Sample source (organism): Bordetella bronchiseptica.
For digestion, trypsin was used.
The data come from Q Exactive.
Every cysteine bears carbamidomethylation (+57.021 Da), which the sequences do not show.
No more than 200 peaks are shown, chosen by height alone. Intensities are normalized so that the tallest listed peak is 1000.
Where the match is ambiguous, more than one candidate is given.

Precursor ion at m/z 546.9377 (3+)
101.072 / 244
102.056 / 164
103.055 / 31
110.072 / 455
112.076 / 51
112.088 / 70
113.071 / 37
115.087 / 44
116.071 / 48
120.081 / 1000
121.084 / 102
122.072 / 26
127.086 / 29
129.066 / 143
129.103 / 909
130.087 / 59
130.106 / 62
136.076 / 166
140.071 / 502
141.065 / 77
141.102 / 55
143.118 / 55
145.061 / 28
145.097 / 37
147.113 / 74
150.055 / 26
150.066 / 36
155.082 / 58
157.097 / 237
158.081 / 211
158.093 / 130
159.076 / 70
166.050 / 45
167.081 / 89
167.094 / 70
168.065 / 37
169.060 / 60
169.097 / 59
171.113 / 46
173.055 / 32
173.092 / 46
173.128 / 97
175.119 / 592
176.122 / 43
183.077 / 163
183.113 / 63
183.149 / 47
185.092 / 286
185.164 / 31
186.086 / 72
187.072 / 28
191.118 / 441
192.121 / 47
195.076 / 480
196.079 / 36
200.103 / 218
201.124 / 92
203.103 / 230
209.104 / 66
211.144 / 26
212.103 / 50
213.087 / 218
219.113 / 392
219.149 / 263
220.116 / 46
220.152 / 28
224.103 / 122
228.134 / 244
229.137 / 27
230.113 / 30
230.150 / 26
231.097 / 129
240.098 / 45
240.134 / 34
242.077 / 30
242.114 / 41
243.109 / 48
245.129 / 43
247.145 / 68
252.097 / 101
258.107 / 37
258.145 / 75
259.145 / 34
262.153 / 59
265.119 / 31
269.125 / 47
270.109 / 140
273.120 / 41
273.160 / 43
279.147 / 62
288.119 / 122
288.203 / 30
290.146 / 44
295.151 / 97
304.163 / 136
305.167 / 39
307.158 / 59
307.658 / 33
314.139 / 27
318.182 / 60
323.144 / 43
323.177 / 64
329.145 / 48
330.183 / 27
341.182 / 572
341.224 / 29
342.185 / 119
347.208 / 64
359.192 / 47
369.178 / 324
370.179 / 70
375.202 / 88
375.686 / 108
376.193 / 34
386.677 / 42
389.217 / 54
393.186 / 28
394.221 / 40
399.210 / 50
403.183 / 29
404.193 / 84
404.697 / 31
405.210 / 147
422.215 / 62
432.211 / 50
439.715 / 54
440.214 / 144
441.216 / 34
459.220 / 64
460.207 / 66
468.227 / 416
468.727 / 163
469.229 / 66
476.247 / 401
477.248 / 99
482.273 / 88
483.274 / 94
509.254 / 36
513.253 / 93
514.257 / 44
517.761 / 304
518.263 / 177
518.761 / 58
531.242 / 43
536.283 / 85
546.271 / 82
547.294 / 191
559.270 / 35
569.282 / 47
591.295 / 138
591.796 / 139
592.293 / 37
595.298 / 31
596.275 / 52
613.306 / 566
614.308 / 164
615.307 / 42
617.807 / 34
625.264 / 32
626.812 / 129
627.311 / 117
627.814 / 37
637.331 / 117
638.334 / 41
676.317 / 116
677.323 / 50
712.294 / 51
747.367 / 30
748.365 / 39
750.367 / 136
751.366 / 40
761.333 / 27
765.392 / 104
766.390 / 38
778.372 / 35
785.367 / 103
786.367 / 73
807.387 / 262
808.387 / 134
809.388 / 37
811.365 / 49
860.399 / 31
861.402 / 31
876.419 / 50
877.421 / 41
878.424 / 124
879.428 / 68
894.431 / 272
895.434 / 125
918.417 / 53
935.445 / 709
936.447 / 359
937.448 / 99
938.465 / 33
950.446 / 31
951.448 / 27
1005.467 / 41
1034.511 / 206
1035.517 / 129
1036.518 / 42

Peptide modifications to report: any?
Nope.

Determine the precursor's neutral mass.
M = (m/z − 1.00728) × 3 = 1637.791 Da.

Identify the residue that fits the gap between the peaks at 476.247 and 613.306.
gap=137.059; residue=histidine (H); residue mass=137.059

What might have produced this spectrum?
ETGVAFVGAGHHATER
Assignment confidence: 99%

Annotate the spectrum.
y(1) 175.119 | y(2) 304.163 | y(3) 405.210 | y(4) 476.247 | y(5) 613.306 | y(5)^2 307.158 | y(6) 750.367 | y(6)^2 375.686 | y(7) 807.387 | y(7)^2 404.193 | y(8) 878.424 | y(8)^2 439.715 | y(9) 935.445 | y(9)^2 468.227 | y(10) 1034.511 | y(10)^2 517.761 | y(11)^2 591.295 | y(12)^2 626.812 | b(2) 231.097 | b(3) 288.119 | b(13)^2 617.807 | y(1)-NH3 158.093 | y(4)-NH3 459.220 | y(4)-NH3^2 230.113 | y(5)-H2O 595.298 | y(5)-NH3 596.275 | y(9)-NH3 918.417 | b(2)-H2O 213.087 | b(3)-H2O 270.109 | b(4)-H2O 369.178 | b(5)-H2O 440.214 | a(1) 102.056 | a(2) 203.103 | GA-CO internal 101.072 | GA internal 129.066 | GV-CO internal 129.103 | TG-H2O internal 141.065 | VA-CO internal 143.118 | AT-CO internal 145.097 | AT-H2O internal 155.082 | GV internal 157.097 | TG internal 159.076 | VA internal 171.113 | AT internal 173.092 | GAG internal 186.086 | AF-CO internal 191.118 | HA internal 209.104 | AF internal 219.113 | FV-CO internal 219.149 | GVA internal 228.134 | TGV-H2O internal 240.134 | FV internal 247.145 | TGV internal 258.145 | VAF internal 318.182 | GVAF internal 375.202 | AGHH internal 403.183 | Imm-H 110.072 | Imm-R-NH3 112.088 | Imm-F 120.081 | Imm-F 13C 121.084 | GV-CO internal 13C 130.106 | y(1) 13C 176.122 | AF-CO internal 13C 192.121 | AF internal 13C 220.116 | FV-CO internal 13C 220.152 | GVA internal 13C 229.137 | y(2) 13C 305.167 | y(5)^2 13C 307.658 | b(4)-H2O 13C 370.179 | y(7)^2 13C 404.697 | b(5)-H2O 13C 441.216 | y(9)^2 13C 468.727 | y(9)^2 13C2 469.229 | y(4) 13C 477.248 | y(10)^2 13C 518.263 | y(10)^2 13C2 518.761 | y(11)^2 13C 591.796 | y(11)^2 13C2 592.293 | y(5) 13C 614.308 | y(5) 13C2 615.307 | y(12)^2 13C 627.311 | y(12)^2 13C2 627.814 | y(6) 13C 751.366 | y(7) 13C 808.387 | y(7) 13C2 809.388 | y(8) 13C 879.428 | y(9) 13C 936.447 | y(9) 13C2 937.448 | y(10) 13C 1035.517 | y(10) 13C2 1036.518

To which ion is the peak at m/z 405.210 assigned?
The annotation at m/z 405.210 is y(3), which stands for the last 3 residues (TER), charge 1+.